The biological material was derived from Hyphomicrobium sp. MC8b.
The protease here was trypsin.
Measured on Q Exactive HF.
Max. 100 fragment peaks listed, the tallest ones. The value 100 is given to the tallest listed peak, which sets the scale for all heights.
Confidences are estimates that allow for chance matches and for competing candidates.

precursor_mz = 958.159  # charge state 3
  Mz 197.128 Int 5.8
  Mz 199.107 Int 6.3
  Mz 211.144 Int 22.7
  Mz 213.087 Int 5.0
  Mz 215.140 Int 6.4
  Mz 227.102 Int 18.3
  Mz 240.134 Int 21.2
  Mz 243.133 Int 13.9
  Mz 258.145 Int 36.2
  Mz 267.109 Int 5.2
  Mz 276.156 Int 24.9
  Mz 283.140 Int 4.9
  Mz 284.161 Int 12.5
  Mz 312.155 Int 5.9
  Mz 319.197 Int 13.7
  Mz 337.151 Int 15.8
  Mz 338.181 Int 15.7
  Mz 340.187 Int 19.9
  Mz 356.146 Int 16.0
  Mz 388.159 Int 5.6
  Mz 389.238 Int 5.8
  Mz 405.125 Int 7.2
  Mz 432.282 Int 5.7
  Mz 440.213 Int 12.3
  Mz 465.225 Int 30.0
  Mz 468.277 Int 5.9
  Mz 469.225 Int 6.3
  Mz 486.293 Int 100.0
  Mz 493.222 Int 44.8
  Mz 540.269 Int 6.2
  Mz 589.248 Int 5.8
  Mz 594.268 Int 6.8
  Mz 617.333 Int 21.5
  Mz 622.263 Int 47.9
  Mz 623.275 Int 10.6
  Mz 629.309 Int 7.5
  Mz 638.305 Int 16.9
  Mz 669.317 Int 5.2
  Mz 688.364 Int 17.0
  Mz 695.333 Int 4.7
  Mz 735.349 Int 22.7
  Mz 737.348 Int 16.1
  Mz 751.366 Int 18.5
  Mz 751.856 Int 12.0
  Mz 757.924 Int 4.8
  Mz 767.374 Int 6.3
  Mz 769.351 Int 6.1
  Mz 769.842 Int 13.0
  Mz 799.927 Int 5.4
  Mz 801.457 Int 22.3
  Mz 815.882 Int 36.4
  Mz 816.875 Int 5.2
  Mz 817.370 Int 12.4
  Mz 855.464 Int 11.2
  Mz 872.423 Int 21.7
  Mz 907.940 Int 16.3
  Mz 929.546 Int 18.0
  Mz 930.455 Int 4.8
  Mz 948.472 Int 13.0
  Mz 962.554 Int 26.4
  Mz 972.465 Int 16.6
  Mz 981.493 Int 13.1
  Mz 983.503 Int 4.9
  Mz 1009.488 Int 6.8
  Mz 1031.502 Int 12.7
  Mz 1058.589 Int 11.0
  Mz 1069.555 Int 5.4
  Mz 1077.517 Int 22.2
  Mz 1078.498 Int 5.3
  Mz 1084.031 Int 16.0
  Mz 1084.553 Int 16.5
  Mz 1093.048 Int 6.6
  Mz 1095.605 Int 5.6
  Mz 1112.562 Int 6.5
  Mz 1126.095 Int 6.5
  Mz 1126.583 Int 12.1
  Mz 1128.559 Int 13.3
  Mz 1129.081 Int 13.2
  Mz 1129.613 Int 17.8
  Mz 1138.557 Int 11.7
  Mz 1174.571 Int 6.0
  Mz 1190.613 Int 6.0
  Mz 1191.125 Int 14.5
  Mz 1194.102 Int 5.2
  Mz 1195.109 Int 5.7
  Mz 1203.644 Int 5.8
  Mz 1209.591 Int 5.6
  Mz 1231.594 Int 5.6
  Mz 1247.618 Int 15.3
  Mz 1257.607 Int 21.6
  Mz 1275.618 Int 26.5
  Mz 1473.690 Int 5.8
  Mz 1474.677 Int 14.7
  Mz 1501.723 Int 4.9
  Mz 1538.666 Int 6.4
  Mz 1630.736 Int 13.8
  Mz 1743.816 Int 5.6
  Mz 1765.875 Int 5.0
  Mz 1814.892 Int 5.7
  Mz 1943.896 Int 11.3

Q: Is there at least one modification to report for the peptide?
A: Yes, the peptide is modified: cyclisation to pyroglutamate on the N-terminus.

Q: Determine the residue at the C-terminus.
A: It is lysine (K).

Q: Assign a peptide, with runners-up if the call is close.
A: (-17.03)-QMLHEIGREPTPEELAEKLAMPLEK - 99%

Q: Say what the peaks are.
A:
* 199.107 = int. PT
* 211.144 = int. PL
* 215.140 = int. EI-CO
* 227.102 = int. EP
* 243.133 = int. EI
* 258.145 = y2-H2O
* 267.109 = int. HE
* 276.156 = y2
* 340.187 = int. PLE
* 356.146 = int. PEE
* 389.238 = y3
* 465.225 = a4
* 468.277 = y4-H2O
* 469.225 = int. PEEL
* 486.293 = y4
* 493.222 = b4
* 540.269 = int. PEELA
* 594.268 = a5
* 617.333 = y5
* 622.263 = b5
* 629.309 = b11-H2O++
* 638.305 = b11++
* 688.364 = y6
* 735.349 = b6
* 751.366 = b13++
* 801.457 = y7
* 815.882 = b14++
* 872.423 = b15++
* 907.940 = b16++
* 929.546 = y8
* 930.455 = b8-H2O
* 948.472 = b8
* 972.465 = b17++
* 1058.589 = y9
* 1069.555 = y19++
* 1077.517 = b9
* 1084.031 = b19-H2O++
* 1084.553 = b19-NH3++
* 1093.048 = b19++
* 1126.095 = y20++
* 1128.559 = b20++
* 1129.613 = y10
* 1174.571 = b10
* 1190.613 = y21++
* 1191.125 = y21++ M+1
* 1194.102 = b21++
* 1247.618 = a11
* 1257.607 = b11-H2O
* 1275.618 = b11
* 1501.723 = b13
* 1630.736 = b14
* 1743.816 = b15
* 1814.892 = b16
* 1943.896 = b17